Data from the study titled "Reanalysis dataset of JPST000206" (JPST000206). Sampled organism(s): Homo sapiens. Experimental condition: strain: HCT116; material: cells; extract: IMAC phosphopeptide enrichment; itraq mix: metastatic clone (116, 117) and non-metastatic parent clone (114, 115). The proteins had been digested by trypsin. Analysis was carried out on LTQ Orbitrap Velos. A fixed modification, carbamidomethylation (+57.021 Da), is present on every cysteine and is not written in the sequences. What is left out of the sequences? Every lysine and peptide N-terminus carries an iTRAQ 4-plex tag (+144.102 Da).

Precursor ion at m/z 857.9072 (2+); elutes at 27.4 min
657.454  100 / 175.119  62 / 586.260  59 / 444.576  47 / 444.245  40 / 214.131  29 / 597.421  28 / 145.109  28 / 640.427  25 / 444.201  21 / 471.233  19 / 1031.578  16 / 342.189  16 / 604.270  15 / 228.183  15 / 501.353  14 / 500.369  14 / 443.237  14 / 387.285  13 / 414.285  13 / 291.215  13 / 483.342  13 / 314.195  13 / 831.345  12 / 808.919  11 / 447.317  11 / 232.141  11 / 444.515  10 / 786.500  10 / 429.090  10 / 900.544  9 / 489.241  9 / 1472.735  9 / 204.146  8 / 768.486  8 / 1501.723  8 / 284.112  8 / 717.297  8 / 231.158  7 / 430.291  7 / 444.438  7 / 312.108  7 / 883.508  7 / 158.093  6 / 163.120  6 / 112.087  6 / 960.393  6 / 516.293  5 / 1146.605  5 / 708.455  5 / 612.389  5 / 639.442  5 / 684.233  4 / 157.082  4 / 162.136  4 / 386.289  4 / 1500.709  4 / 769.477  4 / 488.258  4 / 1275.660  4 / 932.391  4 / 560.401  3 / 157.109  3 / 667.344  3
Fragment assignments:
112.087 → Imm-R-NH3
145.109 → cleaved tag
157.109 → y1-H2O+
158.093 → y1-NH3+
175.119 → y1+
284.112 → a1+
312.108 → b1+
342.189 → b2-H3PO4+
386.289 → int. LK
430.291 → y2-NH3+
447.317 → y2+
471.233 → b3-H3PO4+
483.342 → int. PLK
516.293 → y7++
560.401 → y3+
586.260 → b4-H3PO4+
612.389 → int. EPLK
639.442 → y4-H2O+
640.427 → y4-NH3+
657.454 → y4+
684.233 → b4+
717.297 → b5-H3PO4+
768.486 → y5-H2O+
769.477 → y5-NH3+
786.500 → y5+
808.919 → prec-H3PO4++
831.345 → b6-H3PO4+
883.508 → y6-NH3+
900.544 → y6+
960.393 → b7-H3PO4+
1031.578 → y7+
1146.605 → y8+
1275.660 → y9+
Top hit: S[Phospho]QEDMNEPLKR
Certainty: 99%
Modified residues: phosphorylation on S1; Calculated monoisotopic mass: 1713.8001 Da; Mass error: -0.1 ppm; Cleavages seen: 10 of 10; From protein: CLIP-associating protein 2 (CLASP2, O75122); Protein's organism: Homo sapiens; Residues whose order the peaks leave open: none